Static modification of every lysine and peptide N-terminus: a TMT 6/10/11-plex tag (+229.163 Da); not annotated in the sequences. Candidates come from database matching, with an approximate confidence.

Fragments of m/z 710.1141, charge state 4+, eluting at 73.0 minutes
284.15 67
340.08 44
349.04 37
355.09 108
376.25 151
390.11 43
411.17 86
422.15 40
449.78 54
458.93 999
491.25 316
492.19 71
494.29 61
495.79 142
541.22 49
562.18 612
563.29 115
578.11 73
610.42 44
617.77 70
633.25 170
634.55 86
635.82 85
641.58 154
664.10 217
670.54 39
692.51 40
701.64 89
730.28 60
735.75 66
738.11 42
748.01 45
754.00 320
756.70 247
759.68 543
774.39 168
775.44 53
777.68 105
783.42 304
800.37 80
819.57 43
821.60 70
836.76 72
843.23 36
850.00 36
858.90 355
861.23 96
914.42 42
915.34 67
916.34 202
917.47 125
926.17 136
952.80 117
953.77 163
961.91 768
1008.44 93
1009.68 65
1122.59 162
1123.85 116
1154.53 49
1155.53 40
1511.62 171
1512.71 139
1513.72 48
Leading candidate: QESTVSFNPYEPELAPWAADK
ID confidence: secure, 99%
Precursor mass error: -1.8 ppm
Backbone bonds with an ion: 12 of 20
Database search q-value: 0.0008
Protein: Tyrosine-protein kinase SYK (SYK, P43405)
Taxon: Homo sapiens
Measured neutral mass: 2836.427 Da
Residues whose order the peaks leave open: Q1-V5, P9-E11, P12-L14
Fragment annotation: 376.25 = y(1), 491.25 = y(2), 562.18 = y(3), 633.25 = y(4), 819.57 = y(5), 916.34 = y(6), 458.93 = y(6)^2+, 494.29 = y(7)^2+, 664.10 = y(10)^2+, 858.90 = y(13)^2+, 915.34 = y(14)^2+, 774.39 = b(5), 861.23 = b(6), 1008.44 = b(7), 1122.59 = b(8), 1511.62 = b(11), 756.70 = b(11)^2+, 926.17 = b(14)^2+, 961.91 = b(15)^2+, 843.23 = b(6)-H2O, 1123.85 = y(18)-H2O^2+ or y(18)-NH3^2+, 492.19 = y(2) M+1, 563.29 = y(3) M+1, 775.44 = b(5) M+1, 917.47 = y(6) M+1, 1512.71 = b(11) M+1

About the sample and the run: Species of origin: Homo sapiens. Recorded for this sample: material: nuclear lysate; extract: streptavidin enrichment of biotin-tagged chromatin proteins. Peptides were generated by digestion with trypsin. Acquisition: CID on LTQ Orbitrap. MS2 resolution: low (0.5 m/z tolerance).